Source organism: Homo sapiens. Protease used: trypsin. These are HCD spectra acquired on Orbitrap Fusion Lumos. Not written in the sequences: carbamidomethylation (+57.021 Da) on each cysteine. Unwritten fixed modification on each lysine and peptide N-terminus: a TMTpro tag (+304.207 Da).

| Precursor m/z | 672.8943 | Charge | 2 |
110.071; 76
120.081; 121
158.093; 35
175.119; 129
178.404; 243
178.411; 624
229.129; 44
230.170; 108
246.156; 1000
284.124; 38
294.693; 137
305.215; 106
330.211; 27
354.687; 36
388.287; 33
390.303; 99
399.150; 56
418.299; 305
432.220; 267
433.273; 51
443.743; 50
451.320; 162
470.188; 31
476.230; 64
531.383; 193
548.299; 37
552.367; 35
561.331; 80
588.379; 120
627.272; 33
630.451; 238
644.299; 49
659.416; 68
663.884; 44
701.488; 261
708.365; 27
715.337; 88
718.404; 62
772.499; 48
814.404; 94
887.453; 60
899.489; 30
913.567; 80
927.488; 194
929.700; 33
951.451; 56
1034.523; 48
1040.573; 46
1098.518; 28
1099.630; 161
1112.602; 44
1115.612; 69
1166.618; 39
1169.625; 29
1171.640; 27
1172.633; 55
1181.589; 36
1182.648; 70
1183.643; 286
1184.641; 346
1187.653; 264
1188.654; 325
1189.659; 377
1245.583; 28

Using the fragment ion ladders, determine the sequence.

The precursor ion (m/z 672.8943, charge 2+) has a neutral mass of 1343.774 Da.

y fragments, read from the C-terminus, starting with one water and one proton (19.018):
y1 175.119: +156.101 = R
y2 246.156: +71.037 = A
y? 432.220: +186.064 = a gap consistent with W, or A + D, or E + G
y? 644.299: +212.079 = a gap consistent with D + P
y? 715.337: +71.038 = A
y? 814.404: +99.067 = V
y? 927.488: +113.084 = L/I
Interval from the last y ion to the full peptide (MH+): 417.29 = L/I with the terminal +304.21

The b series goes from the N-terminus, and its starting value is a proton (1.007):
b1 418.299: +417.292 = L/I with the terminal +304.21
b2 531.383: +113.084 = L/I
b3 630.451: +99.068 = V
b4 701.488: +71.037 = A
b6 913.567: +212.079 = a gap consistent with D + P
b? 1099.630: +186.063 = a gap consistent with W, or A + D, or E + G
MH+ - H2O - last b ion: 227.14 = a gap consistent with A + R, or L/I + N, or Q + V

Combined: LLVA[212.079 Da][186.063 Da]AR. These steps give only the mass of each gap. L is written for L/I.

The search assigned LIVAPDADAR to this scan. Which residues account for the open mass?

212.079: PD, 212.080 by calculation
186.063: AD, 186.064 by calculation
Total: 1343.773 Da calculated, 1343.774 Da from the precursor.

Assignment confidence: 99%
Peaks accounted for:
175.119	y(1) +R
246.156	y(2) +A
432.220	y(4) +AD
644.299	y(6) +PD
715.337	y(7) +A
814.404	y(8) +V
927.488	y(9) +I
418.299	b(1) +L
531.383	b(2) +I
630.451	b(3) +V
701.488	b(4) +A
913.567	b(6) +PD
1099.630	b(8) +AD
158.093	y(1)-NH3
229.129	y(2)-NH3
627.272	y(6)-NH3
390.303	a(1)
663.884	prec-H2O 2+
284.124	int APD
399.150	int PDAD
470.188	int PDADA
305.215	whole tag